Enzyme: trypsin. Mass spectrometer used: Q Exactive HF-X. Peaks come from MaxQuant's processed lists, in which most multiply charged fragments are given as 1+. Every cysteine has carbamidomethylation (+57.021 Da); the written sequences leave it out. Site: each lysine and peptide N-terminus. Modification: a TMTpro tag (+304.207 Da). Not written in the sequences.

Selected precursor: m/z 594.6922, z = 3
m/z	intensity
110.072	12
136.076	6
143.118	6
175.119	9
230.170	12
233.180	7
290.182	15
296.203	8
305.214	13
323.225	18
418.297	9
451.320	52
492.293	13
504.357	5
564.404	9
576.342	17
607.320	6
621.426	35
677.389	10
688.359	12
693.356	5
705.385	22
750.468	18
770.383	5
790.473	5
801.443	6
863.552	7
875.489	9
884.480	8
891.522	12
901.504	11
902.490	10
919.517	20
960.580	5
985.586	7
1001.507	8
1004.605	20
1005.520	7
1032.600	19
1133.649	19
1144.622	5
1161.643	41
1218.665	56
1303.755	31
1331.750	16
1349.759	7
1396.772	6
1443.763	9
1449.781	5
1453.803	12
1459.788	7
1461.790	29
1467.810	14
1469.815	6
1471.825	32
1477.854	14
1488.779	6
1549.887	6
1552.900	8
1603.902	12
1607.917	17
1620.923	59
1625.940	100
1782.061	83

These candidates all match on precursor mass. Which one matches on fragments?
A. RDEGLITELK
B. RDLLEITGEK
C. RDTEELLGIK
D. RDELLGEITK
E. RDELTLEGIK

Option E: RDELTLEGIK. b and y ions matched: 7 for A, 3 for B, 8 for C, 4 for D and 12 for E.

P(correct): 99%
Assignments:
  305.214 intact tag
  451.320 y1
  564.404 y2
  576.342 b2
  621.426 y3
  677.389 a3
  688.359 b3-NH3
  705.385 b3
  750.468 y4
  801.443 b4-NH3
  863.552 y5
  891.522 a5
  901.504 b5-H2O
  902.490 b5-NH3
  919.517 b5
  1004.605 a6
  1032.600 b6
  1133.649 a7
  1144.622 b7-NH3
  1161.643 b7
  1218.665 b8
  1303.755 a9
  1331.750 b9
  1782.061 parent